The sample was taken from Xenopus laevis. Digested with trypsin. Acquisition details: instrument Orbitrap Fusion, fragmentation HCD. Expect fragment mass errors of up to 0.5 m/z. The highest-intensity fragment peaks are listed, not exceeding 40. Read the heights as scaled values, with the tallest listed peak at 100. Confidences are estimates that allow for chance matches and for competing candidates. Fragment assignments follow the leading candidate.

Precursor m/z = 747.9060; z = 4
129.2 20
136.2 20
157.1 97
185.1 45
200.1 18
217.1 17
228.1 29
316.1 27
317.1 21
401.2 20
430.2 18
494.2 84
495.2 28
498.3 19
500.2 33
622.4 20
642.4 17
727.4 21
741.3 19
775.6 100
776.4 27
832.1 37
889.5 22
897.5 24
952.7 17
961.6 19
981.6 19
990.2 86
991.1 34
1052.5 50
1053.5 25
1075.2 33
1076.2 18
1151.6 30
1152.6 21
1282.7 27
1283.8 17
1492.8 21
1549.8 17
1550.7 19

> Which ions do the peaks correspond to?
129.2: y1-H2O, 136.2: Imm-Y, 157.1: a2, 185.1: b2, 217.1: y2-NH3, 401.2: b4, 494.2: y4, 495.2: y4 isotope, 500.2: b5, 622.4: y5, 727.4: b7, 775.6: y14++, 832.1: y15++, 889.5: y16++, 897.5: b9, 952.7: y18-H2O++, 961.6: y18++, 990.2: y19++, 1052.5: y9, 1053.5: y9 isotope, 1075.2: y21++, 1151.6: y10, 1152.6: y10 isotope, 1282.7: y11, 1283.8: y11 isotope, 1492.8: y13, 1549.8: y14, 1550.7: y14 isotope

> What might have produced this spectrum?
- AITDVINIGIGGSDLGPLMVTESLKPYSK - 0.99

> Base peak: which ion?
You are looking at y14++ at m/z 775.6, which corresponds to the last 14 residues (GPLMVTESLKPYSK), charge 2+.